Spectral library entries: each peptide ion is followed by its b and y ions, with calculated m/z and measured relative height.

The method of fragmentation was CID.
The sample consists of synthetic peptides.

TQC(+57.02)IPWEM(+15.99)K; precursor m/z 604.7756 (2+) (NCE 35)
230.114|170 b2
294.148|30 y2
390.144|160 b3
423.191|30 y3
490.222|40 y7++
503.228|290 b4
554.252|20 y8++
706.323|1000 y5
786.360|20 b6
819.407|190 y6
915.403|60 b7
979.438|620 y7
1062.438|30 b8

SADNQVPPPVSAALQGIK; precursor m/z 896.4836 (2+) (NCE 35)
516.205|20 b5
589.351|20 y12++
615.273|170 b6
852.968|10 y17++
1080.641|20 y11
1177.694|1000 y12
1276.762|40 y13

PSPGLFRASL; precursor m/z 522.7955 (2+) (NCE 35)
185.092|70 b2
353.716|40 y6++
430.753|1000 y8++
452.250|30 b5
457.248|50 b9++
474.269|60 y9++
593.341|50 y5
706.425|20 y6
763.446|30 y7
860.499|300 y8
947.531|20 y9

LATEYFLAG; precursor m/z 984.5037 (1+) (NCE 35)
415.219|10 b4
570.292|20 y5
578.282|40 b5
725.350|250 b6
800.383|10 y7
838.435|550 b7
909.472|1000 b8

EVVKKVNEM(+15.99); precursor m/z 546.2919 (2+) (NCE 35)
166.053|333 y1
229.118|333 b2
295.096|333 y2
382.702|167 y6++
409.139|500 y3
432.236|1000 y7++
463.769|667 b8++
481.771|1000 y8++
508.207|167 y4
636.302|667 y5
683.445|333 b6
764.397|833 y6
797.488|333 b7
863.466|667 y7
926.531|500 b8

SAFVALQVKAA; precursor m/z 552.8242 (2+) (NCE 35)
161.092|70 y2
289.187|170 y3
306.145|90 b3
388.255|120 y4
400.255|10 y8++
405.213|140 b4
472.782|550 b9++
473.790|170 y9++
476.250|180 b5
508.300|1000 b10++
509.308|700 y10++
516.314|180 y5
589.334|320 b6
629.398|140 y6
700.435|240 y7
717.393|140 b7
799.504|120 y8
816.461|510 b8
944.556|750 b9
946.572|70 y9
1015.594|80 b10

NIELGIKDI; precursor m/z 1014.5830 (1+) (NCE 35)
357.177|120 b3
375.224|180 y3
470.261|80 b4
488.308|60 y4
527.282|420 b5
545.329|220 y5
640.366|380 b6
658.413|380 y6
768.461|50 b7
787.456|270 y7
883.488|1000 b8
900.540|50 y8

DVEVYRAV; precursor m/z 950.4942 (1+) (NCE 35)
344.145|60 b3
345.224|10 y3
443.214|50 b4
508.288|40 y4
606.277|20 b5
607.356|320 y5
736.399|70 y6
762.378|250 b6
833.415|120 b7
835.467|1000 y7

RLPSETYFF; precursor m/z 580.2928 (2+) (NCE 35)
166.086|30 y1
270.192|40 b2
313.155|290 y2
424.219|70 b7++
476.218|40 y3
497.753|1000 b8++
684.367|80 b6
847.431|530 b7
890.393|40 y7
994.499|350 b8

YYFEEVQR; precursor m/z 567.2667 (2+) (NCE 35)
175.119|20 y1
303.178|50 y2
327.134|370 b2
402.246|80 y3
404.203|40 y6++
474.202|110 b3
485.735|30 y7++
531.289|170 y4
603.245|50 b4
660.331|240 y5
732.288|30 b5
807.400|1000 y6
831.356|40 b6
959.415|40 b7
970.463|40 y7

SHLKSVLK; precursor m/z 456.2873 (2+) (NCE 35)
147.113|118 y1
225.098|720 b2
260.197|86 y2
338.182|398 b3
359.265|21 y3
383.235|43 b7++
412.771|344 y7++
446.297|323 y4
466.277|43 b4
553.309|21 b5
574.392|387 y5
652.378|86 b6
687.476|1000 y6
765.462|495 b7

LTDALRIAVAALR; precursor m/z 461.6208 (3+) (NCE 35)
175.119|10 y1
215.139|120 b2
265.176|30 y5++
288.203|30 y2
330.166|20 b3
335.698|30 b6++
357.237|10 y7++
359.240|80 y3
392.240|40 b7++
401.203|30 b4
427.758|120 b8++
430.277|150 y4
435.288|40 y8++
477.293|100 b9++
491.830|140 y9++
512.811|60 b10++
514.287|20 b5
527.348|100 y10++
529.346|200 y5
548.330|30 b11++
584.862|1000 y11++
600.383|50 y6
635.385|250 y12++
670.388|20 b6
713.467|10 y7
783.472|10 b7
854.509|30 b8